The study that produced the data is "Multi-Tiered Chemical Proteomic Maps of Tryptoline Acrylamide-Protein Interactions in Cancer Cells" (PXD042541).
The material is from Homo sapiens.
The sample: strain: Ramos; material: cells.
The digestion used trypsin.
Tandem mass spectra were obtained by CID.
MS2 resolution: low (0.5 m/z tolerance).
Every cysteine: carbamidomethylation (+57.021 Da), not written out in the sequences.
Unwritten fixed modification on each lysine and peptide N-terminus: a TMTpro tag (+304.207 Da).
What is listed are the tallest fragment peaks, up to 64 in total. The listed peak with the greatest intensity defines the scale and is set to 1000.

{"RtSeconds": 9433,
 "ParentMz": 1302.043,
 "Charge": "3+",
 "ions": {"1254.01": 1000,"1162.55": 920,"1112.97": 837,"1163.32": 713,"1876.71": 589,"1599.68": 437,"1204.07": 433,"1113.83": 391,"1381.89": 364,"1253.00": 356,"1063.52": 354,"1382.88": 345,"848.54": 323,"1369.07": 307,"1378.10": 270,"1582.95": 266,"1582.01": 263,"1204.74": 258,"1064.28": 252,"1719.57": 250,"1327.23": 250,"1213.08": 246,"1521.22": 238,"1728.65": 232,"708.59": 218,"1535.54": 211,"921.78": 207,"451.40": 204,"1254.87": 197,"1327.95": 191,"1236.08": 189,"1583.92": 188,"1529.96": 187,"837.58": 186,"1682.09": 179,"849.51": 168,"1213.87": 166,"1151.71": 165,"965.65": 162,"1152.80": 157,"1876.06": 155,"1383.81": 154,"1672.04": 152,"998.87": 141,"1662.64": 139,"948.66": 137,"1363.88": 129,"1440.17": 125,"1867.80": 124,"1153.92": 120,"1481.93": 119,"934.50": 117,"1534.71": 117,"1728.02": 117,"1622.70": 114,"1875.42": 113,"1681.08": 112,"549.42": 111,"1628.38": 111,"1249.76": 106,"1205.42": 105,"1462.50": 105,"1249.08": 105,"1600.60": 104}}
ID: MLLADQGQSWKEEVVTVETWQEGSLK
Conf.: 99%
Formula: C156[13C]21H282N36[15N]6O53S | Taxon: Homo sapiens | Observed mass: 3903.107 Da
Ion assignments:
1162.55	b15++
1112.97	b14++
1204.07	b16-H2O++
1381.89	y9+
1253.00	y8+
1063.52	b13++
1382.88	y9+ iso1
848.54	b5+
1582.95	y11+ iso1
1582.01	y11+
1213.08	b16++
708.59	y4+
451.40	y1+
1236.08	y16++
837.58	y5+
849.51	b5+ iso1
1151.71	y7+
965.65	y6+
998.87	b12++
948.66	y6-NH3+ or a6+
934.50	b11++
1534.71	b21++
1681.08	y12+
549.42	b2+